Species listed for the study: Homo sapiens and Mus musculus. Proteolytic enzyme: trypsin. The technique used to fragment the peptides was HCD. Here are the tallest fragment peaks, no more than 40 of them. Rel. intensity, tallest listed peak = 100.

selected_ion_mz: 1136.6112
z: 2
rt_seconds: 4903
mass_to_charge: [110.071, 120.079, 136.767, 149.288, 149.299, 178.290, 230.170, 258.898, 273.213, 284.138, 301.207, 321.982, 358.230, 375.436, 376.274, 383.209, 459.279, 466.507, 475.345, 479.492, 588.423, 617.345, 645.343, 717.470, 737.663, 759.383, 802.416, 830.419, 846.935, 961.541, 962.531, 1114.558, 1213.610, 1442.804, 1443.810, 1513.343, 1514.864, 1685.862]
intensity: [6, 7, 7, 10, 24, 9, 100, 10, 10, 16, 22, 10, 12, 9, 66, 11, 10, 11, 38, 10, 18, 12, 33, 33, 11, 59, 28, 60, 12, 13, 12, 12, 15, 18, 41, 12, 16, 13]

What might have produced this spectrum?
{"[+229.1629]-AGTGENAPWVVEDELVK[+229.1629]": 0.99}

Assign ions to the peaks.
230.170: whole tag; 273.213: a1; 284.138: int(PW); 301.207: b1; 358.230: b2; 376.274: y1; 383.209: int(PWV); 459.279: b3; 475.345: y2; 588.423: y3; 617.345: a5; 645.343: b5; 717.470: y4; 759.383: b6; 830.419: b7; 961.541: y6; 1442.804: y10

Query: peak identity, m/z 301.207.
m/z 301.207: b1, the first residue (A), charge 1+.

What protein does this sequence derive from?
Tyrosine-protein kinase BAZ1B (BAZ1B, Q9UIG0, Homo sapiens), residues 264 to 280; the same sequence is also encoded elsewhere (other genes: 1).

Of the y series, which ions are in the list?
y1, y2, y3, y4, y6 and y10.